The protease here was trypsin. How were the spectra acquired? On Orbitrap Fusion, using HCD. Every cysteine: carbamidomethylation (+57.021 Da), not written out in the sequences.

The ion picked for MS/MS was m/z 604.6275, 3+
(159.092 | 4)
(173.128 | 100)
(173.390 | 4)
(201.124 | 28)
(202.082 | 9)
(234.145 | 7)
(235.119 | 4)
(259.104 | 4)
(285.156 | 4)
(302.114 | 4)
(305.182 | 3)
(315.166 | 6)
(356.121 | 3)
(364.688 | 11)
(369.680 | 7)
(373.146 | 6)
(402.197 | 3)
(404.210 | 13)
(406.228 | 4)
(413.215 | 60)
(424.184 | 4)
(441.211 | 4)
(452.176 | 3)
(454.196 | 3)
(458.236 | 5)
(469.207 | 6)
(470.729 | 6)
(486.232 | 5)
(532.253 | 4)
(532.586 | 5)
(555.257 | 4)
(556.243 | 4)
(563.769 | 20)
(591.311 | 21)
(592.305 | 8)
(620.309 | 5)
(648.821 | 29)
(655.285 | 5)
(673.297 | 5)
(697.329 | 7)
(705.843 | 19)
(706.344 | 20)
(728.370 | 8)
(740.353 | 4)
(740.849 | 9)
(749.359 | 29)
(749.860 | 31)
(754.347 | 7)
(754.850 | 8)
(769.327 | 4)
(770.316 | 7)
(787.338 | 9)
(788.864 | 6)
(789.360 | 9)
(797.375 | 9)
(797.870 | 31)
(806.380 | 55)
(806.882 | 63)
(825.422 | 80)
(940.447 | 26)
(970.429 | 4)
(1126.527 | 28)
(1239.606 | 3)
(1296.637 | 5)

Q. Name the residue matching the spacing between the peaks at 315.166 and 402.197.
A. A residue mass of 87.032, that of serine (S), matches the observed gap of 87.031.

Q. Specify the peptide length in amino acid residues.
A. A total of 17 residues.

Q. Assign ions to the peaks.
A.
| m/z | ion |
|---|---|
| 159.092 | Imm-W |
| 173.128 | a_2 |
| 201.124 | b_2 |
| 202.082 | int. NS |
| 234.145 | y_2 |
| 235.119 | int. PH |
| 259.104 | int. SNG |
| 285.156 | int. NGL |
| 302.114 | int. WD |
| 305.182 | y_3 |
| 315.166 | b_3 |
| 364.688 | y_7^2+ |
| 373.146 | int. NSNG |
| 402.197 | b_4 |
| 404.210 | y_8-H2O^2+ |
| 406.228 | y_4 |
| 413.215 | y_8^2+ |
| 470.729 | y_9^2+ |
| 555.257 | b_6-H2O |
| 563.769 | y_10^2+ |
| 591.311 | y_6 |
| 620.309 | y_11^2+ |
| 648.821 | y_12^2+ |
| 697.329 | y_13-NH3^2+ |
| 705.843 | y_13^2+ |
| 706.344 | y_13^2+ iso1 |
| 728.370 | y_7 |
| 740.353 | y_14-H2O^2+ |
| 740.849 | y_14-NH3^2+ |
| 749.359 | y_14^2+ |
| 749.860 | y_14^2+ iso1 |
| 754.347 | b_14^2+ |
| 754.850 | b_14^2+ iso1 |
| 797.375 | y_15-H2O^2+ |
| 797.870 | y_15-NH3^2+ |
| 806.380 | y_15^2+ |
| 806.882 | y_15^2+ iso1 |
| 825.422 | y_8 |
| 940.447 | y_9 |
| 970.429 | b_9-NH3 |
| 1126.527 | y_10 |
| 1239.606 | y_11 |
| 1296.637 | y_12 |

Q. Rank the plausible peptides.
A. SLNSNGLWDPHGQTASK
P(correct): 99%

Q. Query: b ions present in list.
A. b2, b3, b4 and b14.

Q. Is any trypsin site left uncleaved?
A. None were missed.

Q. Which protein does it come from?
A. Cytochrome aa3 subunit 3 (FEAC_24980, A0A0D8FRA8), residues 55 to 71.

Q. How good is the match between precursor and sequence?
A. The calculated m/z is 604.6272, so the error is +0.5 ppm.